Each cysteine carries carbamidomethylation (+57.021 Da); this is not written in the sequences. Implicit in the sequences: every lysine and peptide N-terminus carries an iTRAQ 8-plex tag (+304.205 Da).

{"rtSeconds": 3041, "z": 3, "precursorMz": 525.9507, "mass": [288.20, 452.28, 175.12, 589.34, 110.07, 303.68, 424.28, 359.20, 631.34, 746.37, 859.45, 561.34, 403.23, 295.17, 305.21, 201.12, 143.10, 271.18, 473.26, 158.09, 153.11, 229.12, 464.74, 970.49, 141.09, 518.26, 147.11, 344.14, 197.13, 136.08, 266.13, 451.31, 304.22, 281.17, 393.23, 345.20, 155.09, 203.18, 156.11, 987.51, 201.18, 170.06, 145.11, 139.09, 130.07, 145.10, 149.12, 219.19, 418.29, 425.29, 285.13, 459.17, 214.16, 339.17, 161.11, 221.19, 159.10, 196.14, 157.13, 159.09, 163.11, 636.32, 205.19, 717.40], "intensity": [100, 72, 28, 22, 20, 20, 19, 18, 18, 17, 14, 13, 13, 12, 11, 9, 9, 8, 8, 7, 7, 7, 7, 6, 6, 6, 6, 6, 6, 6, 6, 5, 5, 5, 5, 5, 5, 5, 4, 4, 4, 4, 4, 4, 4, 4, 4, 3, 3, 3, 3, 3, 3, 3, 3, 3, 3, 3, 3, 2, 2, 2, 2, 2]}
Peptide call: FHQLDIDDLR, 0.99
Modifications: only the fixed ones | Chemical formula: C63[13C]7H110N19[15N]O21 | Precursor mass error: -3.6 ppm | Share of listed intensity explained: 72% | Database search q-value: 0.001 | Precursor neutral mass: 1574.830 Da
Matched peaks: 110.07 imm(H), 158.09 y1-NH3+, 175.12 y1+, 201.12 int LD-CO, 229.12 int LD, 266.13 int HQ, 271.18 y2-NH3+, 288.20 y2+, 295.17 b2++, 344.14 int DID, 359.20 b3++, 403.23 y3+, 424.28 a1+, 452.28 b1+, 459.17 int DIDD, 464.74 b5-NH3++, 473.26 b5++, 518.26 y4+, 561.34 a2+, 589.34 b2+, 631.34 y5+, 636.32 b8-NH3++, 717.40 b3+, 746.37 y6+, 859.45 y7+, 970.49 y8-NH3+, 987.51 y8+

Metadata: The sample is from Sus scrofa domesticus. Sample details: run type: fraction series; strain: Duroc x Landrace x Large White crossbred; material: longissimus dorsi skeletal muscle; multiplexed diets: control (1.31% lysine), lysine deficiency (0.83% lysine), lysine rescue, pooled reference; fraction: 12. The peptides come from proteins digested with trypsin. Mass spectrometer Orbitrap Fusion, fragmentation HCD.